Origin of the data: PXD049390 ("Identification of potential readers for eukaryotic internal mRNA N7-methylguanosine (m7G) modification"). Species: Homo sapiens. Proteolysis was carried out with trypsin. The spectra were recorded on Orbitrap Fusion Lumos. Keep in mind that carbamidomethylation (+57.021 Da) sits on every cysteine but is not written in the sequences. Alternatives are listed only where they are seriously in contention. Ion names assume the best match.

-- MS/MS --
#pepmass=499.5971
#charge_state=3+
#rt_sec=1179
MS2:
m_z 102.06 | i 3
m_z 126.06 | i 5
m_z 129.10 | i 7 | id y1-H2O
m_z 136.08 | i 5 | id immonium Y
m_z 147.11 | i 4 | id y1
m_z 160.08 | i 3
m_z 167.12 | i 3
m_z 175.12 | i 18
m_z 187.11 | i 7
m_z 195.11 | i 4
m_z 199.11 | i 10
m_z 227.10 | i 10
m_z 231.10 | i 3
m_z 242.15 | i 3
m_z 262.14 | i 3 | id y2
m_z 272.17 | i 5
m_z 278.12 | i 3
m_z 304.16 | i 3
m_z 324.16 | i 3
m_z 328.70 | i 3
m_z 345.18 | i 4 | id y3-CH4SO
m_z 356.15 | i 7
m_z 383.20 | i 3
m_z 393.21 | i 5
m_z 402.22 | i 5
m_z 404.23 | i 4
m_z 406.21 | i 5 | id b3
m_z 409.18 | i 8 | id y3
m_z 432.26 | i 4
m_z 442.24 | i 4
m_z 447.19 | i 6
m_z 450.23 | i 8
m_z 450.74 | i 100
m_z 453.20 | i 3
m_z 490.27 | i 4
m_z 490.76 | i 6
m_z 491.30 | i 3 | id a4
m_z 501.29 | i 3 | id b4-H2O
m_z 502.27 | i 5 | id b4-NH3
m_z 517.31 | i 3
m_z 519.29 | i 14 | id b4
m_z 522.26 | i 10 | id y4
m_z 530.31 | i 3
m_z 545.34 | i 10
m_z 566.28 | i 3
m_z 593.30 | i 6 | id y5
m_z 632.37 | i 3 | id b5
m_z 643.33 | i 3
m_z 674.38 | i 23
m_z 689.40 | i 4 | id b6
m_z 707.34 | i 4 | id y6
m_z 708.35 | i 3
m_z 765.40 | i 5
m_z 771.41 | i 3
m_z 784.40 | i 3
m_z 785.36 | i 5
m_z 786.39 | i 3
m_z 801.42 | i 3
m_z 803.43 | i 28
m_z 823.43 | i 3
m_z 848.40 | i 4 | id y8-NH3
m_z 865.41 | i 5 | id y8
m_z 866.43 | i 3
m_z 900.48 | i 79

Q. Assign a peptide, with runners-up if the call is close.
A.
1. KYNILGTNAIM[+15.9949]DK	firm